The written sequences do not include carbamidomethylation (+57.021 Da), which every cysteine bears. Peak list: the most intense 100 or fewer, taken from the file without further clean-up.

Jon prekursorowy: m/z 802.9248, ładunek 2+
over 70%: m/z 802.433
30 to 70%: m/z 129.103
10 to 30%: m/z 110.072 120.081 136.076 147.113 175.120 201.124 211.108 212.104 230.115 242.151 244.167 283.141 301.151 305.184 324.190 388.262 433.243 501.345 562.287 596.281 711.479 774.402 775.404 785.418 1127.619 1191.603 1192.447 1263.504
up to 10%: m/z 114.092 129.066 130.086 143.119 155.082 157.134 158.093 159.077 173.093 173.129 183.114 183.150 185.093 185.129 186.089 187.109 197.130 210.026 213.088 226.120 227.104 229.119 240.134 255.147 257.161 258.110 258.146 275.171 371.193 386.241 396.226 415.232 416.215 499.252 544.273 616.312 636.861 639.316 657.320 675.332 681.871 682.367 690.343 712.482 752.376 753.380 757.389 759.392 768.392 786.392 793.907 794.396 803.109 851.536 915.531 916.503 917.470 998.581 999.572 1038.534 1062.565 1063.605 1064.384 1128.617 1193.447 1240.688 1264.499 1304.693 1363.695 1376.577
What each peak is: 147.113 (y1), 275.171 (y2), 388.262 (y3), 501.345 (y4), 711.479 (y6), 915.531 (y8), 1062.565 (y9), 1191.603 (y10), 1304.693 (y11), 774.402 (y14++), 129.066 (b2), 230.115 (b3), 301.151 (b4), 129.103 (y1-H2O), 130.086 (y1-NH3), 257.161 (y2-H2O), 258.146 (y2-NH3), 851.536 (y8-CH4SO), 1127.619 (y10-CH4SO), 212.104 (b3-H2O), 283.141 (b4-H2O), 396.226 (b5-H2O), 793.907 (prec-H2O++), 794.396 (prec-NH3++), 712.482 (y6 isotope), 1128.617 (y10-CH4SO isotope)
Sequences that fit:
1. GATALEM[+15.9949]GM[+15.9949]PLLLQK, probability 99%
Mods: oxidation on M7 and oxidation on M9
Monoisotopic mass: 1603.8314 Da
Precursor mass error: +2.3 ppm
Share of listed intensity explained: 30%
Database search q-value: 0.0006
Measured neutral mass: 1603.835 Da
Residues whose order the peaks leave open: G8-M9, P10-L11

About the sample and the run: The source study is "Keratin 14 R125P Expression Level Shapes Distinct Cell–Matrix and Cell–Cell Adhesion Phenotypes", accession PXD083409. The sample is from Homo sapiens. Proteins were proteolysed with trypsin. MS/MS acquired on Q Exactive HF.